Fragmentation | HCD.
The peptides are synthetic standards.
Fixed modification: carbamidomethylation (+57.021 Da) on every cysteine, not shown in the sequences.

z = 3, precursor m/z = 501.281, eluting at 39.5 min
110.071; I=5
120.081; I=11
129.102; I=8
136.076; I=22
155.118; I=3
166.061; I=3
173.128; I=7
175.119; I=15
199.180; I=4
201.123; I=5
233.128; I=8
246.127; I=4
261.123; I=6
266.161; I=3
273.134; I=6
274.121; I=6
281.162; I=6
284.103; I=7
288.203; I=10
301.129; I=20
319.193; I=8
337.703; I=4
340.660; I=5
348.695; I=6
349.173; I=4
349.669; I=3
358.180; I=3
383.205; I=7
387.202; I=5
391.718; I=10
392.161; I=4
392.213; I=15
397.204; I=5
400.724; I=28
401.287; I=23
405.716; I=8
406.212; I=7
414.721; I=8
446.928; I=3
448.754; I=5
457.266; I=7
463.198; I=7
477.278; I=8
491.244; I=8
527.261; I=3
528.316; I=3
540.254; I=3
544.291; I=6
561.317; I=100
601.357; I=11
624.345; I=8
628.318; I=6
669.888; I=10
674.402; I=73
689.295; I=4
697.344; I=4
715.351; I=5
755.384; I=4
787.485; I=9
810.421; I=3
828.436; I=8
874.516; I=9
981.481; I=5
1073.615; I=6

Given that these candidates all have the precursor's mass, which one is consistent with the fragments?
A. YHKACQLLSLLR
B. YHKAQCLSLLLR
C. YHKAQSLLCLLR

Choice C (YHKAQSLLCLLR). In terms of matched b and y ions, the counts are 7 for A, 9 for B and 18 for C.

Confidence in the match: 99%
Explained peaks: 110.071 [imm H], 136.076 [imm Y], 173.128 [internal SL-CO], 175.119 [y1], 201.123 [internal SL], 246.127 [internal LC-CO], 266.161 [internal HK], 273.134 [a2], 274.121 [internal LC], 281.162 [y4++], 288.203 [y2], 301.129 [b2], 337.703 [y5++], 349.173 [b6-H2O++], 349.669 [b6-NH3++], 358.180 [b6++], 401.287 [y3], 405.716 [b7-H2O++], 406.212 [b7-NH3++], 414.721 [b7++], 446.928 [y11+++], 544.291 [y4-NH3], 561.317 [y4], 601.357 [y10++], 628.318 [b5], 669.888 [y11++], 674.402 [y5], 697.344 [b6-H2O], 715.351 [b6], 787.485 [y6], 810.421 [b7-H2O], 828.436 [b7], 874.516 [y7], 1073.615 [y9]